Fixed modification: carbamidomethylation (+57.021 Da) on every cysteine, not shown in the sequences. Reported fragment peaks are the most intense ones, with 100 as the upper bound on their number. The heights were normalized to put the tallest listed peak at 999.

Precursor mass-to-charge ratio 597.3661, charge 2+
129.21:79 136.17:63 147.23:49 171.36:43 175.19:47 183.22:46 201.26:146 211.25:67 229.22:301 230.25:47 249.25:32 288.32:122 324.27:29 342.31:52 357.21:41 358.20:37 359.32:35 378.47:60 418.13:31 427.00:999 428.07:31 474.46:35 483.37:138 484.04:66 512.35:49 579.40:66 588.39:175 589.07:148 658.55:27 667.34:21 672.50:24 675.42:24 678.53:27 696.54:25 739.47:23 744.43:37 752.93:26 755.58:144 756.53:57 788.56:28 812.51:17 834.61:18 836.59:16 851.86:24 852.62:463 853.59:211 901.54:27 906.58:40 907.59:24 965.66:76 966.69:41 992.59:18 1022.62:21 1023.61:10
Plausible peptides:
1. EVLPPLKEIR	0.99
Modified residues: none
Cleavages seen: 6 of 9
Precursor neutral mass: 1192.718 Da
Residues whose order the peaks leave open: E1-V2, L6-E8
Ion assignments: 175.19 [y1]; 201.26 [a2]; 211.25 [b2-H2O]; 229.22 [b2]; 288.32 [y2]; 324.27 [b3-H2O]; 342.31 [b3]; 378.47 [y6++]; 427.00 [y7++]; 483.37 [y8++]; 588.39 [precursor-H2O++]; 658.55 [y5]; 755.58 [y6]; 756.53 [y6 isotope]; 834.61 [y7-H2O]; 852.62 [y7]; 853.59 [y7 isotope]; 906.58 [b8]; 907.59 [b8 isotope]; 965.66 [y8]; 966.69 [y8 isotope]

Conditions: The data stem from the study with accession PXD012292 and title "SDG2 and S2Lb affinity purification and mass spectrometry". The sample was sourced from Arabidopsis thaliana. Conditions of this sample: material: seedlings; time: 10 days old. Peptides were generated by digestion with trypsin. Spectra were acquired on Orbitrap Fusion. Fragment masses are of low resolution, good to about 0.5 m/z.